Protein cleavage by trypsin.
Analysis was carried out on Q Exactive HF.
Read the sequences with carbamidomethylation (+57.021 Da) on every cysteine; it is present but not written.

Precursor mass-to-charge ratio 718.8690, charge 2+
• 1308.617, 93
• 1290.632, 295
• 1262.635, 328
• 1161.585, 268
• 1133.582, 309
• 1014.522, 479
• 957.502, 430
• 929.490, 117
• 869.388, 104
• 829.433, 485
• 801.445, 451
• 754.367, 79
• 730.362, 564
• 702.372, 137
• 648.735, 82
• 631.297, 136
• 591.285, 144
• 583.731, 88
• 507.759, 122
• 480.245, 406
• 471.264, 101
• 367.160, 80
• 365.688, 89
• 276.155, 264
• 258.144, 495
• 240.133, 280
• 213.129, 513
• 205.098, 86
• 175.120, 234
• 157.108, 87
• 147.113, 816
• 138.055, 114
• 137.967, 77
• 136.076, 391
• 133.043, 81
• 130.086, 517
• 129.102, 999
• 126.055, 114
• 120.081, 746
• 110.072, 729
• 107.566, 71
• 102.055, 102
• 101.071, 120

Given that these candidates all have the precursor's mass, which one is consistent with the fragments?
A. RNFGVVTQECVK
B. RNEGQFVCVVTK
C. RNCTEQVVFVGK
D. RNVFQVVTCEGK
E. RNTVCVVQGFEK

Choice E (RNTVCVVQGFEK).

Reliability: confident
Peaks accounted for: 147.113 [y1]; 276.155 [y2]; 480.245 [y4]; 471.264 [b4]; 631.297 [b5]; 730.362 [b6]; 365.688 [b6²⁺]; 829.433 [b7]; 957.502 [b8]; 1014.522 [b9]; 507.759 [b9²⁺]; 1161.585 [b10]; 1290.632 [b11]; 129.102 [y1-H2O]; 130.086 [y1-NH3]; 258.144 [y2-H2O]; 591.285 [y5-NH3]; 1262.635 [y11-H2O]; 702.372 [a6]; 801.445 [a7]; 1133.582 [a10]; 205.098 [internal GF]; 101.071 [immonium Q]; 102.055 [immonium E]; 120.081 [immonium F]; 133.043 [immonium C(cam)]